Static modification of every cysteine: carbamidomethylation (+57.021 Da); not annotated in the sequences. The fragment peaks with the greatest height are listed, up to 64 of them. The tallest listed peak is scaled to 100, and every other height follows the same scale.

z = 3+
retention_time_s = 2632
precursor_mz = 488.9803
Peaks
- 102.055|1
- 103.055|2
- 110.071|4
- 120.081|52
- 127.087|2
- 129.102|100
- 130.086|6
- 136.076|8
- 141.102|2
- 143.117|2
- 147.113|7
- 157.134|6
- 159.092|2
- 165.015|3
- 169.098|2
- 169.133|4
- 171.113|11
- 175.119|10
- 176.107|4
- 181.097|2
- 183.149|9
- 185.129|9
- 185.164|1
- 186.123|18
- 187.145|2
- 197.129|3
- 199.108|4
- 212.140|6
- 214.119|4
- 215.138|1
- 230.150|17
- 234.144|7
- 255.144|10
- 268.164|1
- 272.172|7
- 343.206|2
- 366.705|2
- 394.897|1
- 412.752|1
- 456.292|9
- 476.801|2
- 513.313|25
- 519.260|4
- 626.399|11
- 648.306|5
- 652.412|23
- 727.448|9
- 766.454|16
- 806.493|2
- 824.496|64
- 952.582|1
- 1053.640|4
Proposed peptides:
- KVALTKPTLGLAPR: confident
Molecular formula: C67H121N19O17; Mass error: +0.2 ppm; Share of listed intensity explained: 31%; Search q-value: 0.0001; Measured neutral mass: 1463.919 Da; Stretches of unproven order: K1-L4
Peaks accounted for: b3-H2O++ at 141.102 | y1 at 175.119 | y2-NH3 at 255.144 | y2 at 272.172 | y3 at 343.206 | y8++ at 412.752 | y4 at 456.292 | y9++ at 476.801 | y5 at 513.313 | y6 at 626.399 | y7 at 727.448 | y8-H2O at 806.493 | y8 at 824.496 | y9 at 952.582 | y10 at 1053.640

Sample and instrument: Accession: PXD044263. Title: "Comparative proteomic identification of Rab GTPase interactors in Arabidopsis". The sample was taken from Arabidopsis thaliana. Sample conditions: strain: Col-0; material: roots; treatment: naphthyl acetic acid; dose: 5 µM; time: 3 days after treatment (17 days growth); medium: 0.3x Murashige and Skoog, 1% sucrose, liquid; extract: anti-GFP co-immunoprecipitation of crosslinked microsomes. Protein cleavage by trypsin. Measurements were performed with Q Exactive as the instrument.